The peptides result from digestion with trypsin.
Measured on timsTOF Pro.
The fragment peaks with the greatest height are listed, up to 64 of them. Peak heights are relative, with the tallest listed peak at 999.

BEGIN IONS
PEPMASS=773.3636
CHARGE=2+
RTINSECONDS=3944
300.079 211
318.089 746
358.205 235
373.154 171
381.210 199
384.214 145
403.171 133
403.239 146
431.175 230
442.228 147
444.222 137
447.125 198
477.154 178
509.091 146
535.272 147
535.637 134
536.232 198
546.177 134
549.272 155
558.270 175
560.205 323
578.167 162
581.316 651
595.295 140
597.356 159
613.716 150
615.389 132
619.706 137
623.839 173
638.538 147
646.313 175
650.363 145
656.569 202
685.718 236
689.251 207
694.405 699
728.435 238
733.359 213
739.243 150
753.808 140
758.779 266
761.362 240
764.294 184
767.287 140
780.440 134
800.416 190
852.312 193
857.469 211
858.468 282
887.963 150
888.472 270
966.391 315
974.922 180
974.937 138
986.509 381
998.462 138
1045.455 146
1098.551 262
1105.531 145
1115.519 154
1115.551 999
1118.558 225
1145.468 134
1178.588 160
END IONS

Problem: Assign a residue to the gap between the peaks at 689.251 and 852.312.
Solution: The gap is 163.061, which matches tyrosine (Y), residue mass 163.063.

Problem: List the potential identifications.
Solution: DSDIEEYLSLAYK (confident)

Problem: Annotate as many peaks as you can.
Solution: 1115.551 -> y9 | 318.089 -> b3 | 694.405 -> y6 | 581.316 -> y5 | 986.509 -> y8 | 431.175 -> b4 | 300.079 -> b3-H2O | 857.469 -> y7 | 689.251 -> b6 | 381.210 -> y3 | 852.312 -> b7 | 549.272 -> y9-H2O(2+)